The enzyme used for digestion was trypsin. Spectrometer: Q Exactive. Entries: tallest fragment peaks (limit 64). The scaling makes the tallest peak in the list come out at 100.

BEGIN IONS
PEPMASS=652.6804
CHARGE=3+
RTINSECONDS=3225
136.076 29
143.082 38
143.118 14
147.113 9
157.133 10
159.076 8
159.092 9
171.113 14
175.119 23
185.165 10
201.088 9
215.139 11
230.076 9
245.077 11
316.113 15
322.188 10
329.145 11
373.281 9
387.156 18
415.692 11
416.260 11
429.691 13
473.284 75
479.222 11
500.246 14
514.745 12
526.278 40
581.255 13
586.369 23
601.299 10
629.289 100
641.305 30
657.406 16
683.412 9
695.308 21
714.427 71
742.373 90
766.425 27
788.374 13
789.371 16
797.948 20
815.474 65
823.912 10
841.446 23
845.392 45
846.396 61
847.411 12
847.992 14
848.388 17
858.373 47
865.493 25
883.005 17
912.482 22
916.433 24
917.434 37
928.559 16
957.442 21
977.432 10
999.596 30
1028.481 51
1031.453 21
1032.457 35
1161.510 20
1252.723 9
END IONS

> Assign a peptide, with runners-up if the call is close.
{"SAGHDINYVAITGALGAIGR": "99%"}

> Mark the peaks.
imm Y = 136.076, int(VA-CO) = 143.118, b2 = 159.076, int(VA) = 171.113, y1 = 175.119, int(IT) = 215.139, y4 = 416.260, b8^2 = 429.691, y5 = 473.284, b9^2 = 479.222, b10^2 = 514.745, y6 = 586.369, y7 = 657.406, b7 = 695.308, y8 = 714.427, y9 = 815.474, b8 = 858.373, y10 = 928.559, b9 = 957.442, y11 = 999.596, b10 = 1028.481

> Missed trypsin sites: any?
It has none.